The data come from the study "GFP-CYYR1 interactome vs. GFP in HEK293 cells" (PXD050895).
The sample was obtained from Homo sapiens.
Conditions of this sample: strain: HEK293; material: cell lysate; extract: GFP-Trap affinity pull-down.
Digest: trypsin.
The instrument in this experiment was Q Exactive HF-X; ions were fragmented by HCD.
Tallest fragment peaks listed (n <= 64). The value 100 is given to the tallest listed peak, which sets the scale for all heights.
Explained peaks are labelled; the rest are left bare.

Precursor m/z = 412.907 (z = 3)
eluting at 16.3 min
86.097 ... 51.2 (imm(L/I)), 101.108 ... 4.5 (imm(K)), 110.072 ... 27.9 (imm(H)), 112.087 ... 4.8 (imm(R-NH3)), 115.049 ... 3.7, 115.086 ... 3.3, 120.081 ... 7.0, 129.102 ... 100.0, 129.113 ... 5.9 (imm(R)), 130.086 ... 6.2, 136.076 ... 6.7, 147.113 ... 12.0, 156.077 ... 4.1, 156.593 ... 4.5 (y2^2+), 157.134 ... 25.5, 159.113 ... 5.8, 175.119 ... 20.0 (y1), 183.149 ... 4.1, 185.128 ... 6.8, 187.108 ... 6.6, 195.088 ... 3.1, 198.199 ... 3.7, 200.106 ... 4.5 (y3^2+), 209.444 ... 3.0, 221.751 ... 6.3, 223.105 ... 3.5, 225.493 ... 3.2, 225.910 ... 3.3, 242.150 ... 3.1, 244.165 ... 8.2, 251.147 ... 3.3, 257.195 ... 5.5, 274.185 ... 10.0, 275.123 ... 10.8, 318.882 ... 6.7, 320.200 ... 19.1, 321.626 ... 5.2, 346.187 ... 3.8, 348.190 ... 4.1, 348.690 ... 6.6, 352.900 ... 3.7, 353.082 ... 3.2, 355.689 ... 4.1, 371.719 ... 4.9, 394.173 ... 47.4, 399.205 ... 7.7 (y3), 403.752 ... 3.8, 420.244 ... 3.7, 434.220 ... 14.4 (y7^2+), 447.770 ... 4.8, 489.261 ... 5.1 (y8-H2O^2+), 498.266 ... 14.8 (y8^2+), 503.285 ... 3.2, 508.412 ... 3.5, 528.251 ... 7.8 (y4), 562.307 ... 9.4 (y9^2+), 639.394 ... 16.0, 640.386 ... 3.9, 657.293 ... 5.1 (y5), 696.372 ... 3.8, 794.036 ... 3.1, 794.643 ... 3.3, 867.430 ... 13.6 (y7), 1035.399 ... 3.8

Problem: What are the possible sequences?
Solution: LKKPLEESHR
Confidence: confident
Other contenders: none found